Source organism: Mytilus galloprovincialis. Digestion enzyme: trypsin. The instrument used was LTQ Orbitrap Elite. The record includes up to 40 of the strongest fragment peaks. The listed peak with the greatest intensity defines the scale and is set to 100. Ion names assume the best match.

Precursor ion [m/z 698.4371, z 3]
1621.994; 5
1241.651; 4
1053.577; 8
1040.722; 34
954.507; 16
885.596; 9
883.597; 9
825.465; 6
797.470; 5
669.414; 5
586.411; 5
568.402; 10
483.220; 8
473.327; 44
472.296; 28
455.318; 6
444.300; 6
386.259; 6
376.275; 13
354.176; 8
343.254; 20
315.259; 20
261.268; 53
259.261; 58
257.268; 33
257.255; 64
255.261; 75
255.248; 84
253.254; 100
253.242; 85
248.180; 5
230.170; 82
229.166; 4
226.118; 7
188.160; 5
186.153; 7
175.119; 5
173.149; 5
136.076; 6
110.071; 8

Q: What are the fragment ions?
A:
m/z 376.275: y1 +K(tmt)
m/z 473.327: y2 +P
m/z 586.411: y3 +L
m/z 1040.722: y5 +PK(tmt)
m/z 1621.994: y10
m/z 343.254: b1 +(tmt)-I
m/z 472.296: b2 +E
m/z 825.465: b5 +PQQ
m/z 954.507: b6 +E
m/z 1053.577: b7 +V
m/z 455.318: y2-H2O
m/z 568.402: y3-H2O
m/z 315.259: a1
m/z 444.300: a2
m/z 797.470: a5
m/z 354.176: int(PQQ)
m/z 483.220: int(EPQQ)
m/z 230.170: whole tag

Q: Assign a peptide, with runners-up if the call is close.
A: (tmt)-IEPQQEVPK(tmt)LPK(tmt)
Reliability: very strong, 99%

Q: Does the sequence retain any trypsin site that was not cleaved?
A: 1 skipped, after K9.

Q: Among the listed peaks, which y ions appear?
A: y1, y2, y3, y5 and y10.

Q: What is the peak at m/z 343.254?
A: The ion observed at m/z 343.254 is b1. It represents the first residue (I), charge 1+.

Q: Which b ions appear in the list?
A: b1, b2, b5, b6 and b7.